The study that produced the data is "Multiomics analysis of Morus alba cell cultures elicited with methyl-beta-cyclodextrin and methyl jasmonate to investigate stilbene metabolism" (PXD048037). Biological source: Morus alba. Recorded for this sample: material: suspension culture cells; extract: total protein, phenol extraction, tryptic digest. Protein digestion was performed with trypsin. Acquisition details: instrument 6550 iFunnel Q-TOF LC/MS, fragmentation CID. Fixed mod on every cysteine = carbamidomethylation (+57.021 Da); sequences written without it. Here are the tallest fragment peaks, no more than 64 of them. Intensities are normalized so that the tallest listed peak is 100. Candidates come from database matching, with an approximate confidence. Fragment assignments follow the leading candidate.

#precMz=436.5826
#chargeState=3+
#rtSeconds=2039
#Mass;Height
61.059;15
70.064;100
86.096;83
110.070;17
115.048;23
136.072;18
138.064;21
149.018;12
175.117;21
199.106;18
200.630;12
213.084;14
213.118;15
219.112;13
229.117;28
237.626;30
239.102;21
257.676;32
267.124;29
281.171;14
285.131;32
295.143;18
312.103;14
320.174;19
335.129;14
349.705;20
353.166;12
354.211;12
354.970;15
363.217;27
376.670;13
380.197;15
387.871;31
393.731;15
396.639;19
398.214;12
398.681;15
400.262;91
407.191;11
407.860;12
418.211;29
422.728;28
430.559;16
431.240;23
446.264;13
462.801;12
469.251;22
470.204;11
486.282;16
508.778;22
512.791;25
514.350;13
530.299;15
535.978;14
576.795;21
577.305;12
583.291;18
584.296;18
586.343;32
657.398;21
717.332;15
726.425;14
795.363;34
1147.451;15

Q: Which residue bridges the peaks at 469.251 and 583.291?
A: Gap 114.040: asparagine (N), residue mass 114.043.

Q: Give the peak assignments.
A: 70.064 is P immonium, 400.262 is y3+, 86.096 is L/I immonium, 795.363 is b7+, 285.131 is b2+, 267.124 is b2-H2O+, 363.217 is y6++, 469.251 is b4+, 175.117 is y1+, 583.291 is b5+, 110.070 is H immonium, 398.214 is b3+, 354.211 is y6-H2O++

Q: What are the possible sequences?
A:
#1 HFLANPDLPKR | probable

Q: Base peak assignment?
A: The ion P immonium accounts for m/z 70.064: the immonium ion of proline.

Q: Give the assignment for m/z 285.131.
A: The peak at m/z 285.131 comes from b2+, that is, the first 2 residues (HF), charge 1+.